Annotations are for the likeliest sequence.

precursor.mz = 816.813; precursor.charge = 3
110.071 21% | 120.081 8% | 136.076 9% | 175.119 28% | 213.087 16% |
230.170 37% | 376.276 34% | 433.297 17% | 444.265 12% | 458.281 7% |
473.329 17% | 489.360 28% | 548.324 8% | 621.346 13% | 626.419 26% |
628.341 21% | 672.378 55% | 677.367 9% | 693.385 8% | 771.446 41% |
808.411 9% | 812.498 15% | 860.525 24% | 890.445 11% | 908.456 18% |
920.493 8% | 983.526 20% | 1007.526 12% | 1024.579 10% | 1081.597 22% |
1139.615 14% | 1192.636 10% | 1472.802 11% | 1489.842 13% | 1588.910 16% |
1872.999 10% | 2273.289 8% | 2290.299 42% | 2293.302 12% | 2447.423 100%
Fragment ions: y1 = 175.119 | y10 = 1489.842 | y11 = 1588.910 | b4 = 860.525 | y10-NH3 = 1472.802 | tag ion = 230.170
First choice: [TMT6plex]-K[TMT6plex]GTDVPK[TMT6plex]WISIMTER (confidence 0.60)
Observed mass: 2447.417 Da

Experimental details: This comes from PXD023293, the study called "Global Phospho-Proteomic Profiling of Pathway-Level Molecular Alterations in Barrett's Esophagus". In terms of species, the sample is from Homo sapiens. Sample details: material: esophageal biopsy; multiplexed: Barrett's esophagus, paired adjacent normal and non-Barrett's control biopsies. Protease used: trypsin. Instrument used: Q Exactive HF-X. Note that fragments of known charge are reported as if singly charged.